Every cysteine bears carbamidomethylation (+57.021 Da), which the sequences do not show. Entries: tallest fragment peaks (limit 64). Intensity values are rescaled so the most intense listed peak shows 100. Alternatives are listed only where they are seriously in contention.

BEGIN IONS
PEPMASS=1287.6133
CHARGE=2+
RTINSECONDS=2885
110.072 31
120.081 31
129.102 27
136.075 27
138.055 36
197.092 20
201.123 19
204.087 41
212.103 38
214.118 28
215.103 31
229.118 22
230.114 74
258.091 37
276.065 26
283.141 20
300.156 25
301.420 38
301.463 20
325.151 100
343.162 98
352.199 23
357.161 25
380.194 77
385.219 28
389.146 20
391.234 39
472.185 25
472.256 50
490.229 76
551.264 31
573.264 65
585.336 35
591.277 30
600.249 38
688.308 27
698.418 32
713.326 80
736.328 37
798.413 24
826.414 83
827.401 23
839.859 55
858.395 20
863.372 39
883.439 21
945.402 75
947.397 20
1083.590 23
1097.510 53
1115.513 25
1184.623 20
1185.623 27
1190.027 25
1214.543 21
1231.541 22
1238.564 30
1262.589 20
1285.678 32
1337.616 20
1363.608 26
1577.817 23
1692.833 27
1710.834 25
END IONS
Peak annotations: b3-H2O = 325.151; b3 = 343.162; b4 = 490.229; b5-H2O = 573.264; y4 = 472.256; b6-H2O = 736.328; y5 = 585.336; y6 = 698.418; y11 = 1285.678; F immonium = 120.081; b2 = 215.103; H immonium = 110.072; b5 = 591.277; y3 = 385.219; y10 isotope = 1185.623; Y immonium = 136.075; y1-H2O = 129.102; y9 = 1083.590; b20++ = 1214.543; y10 = 1184.623; b2-H2O = 197.092
Top hit: (+42.01)-ATQFTYEDYQTTAQWLLSHTK
Estimated confidence: 99%
Modified residues: acetylation on the N-terminus
Precursor error: +1.8 ppm
Bonds covered: 12 of 20
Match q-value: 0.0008
Source protein: Purine nucleoside phosphorylase (LOC100072592, F6XLG0)
Location: 2-22
Protein's organism: Equus caballus

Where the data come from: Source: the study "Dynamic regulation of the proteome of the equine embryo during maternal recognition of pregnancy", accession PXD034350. Sample: Equus caballus. The peptides result from digestion with trypsin. Note that the data were acquired on Q Exactive HF with HCD fragmentation.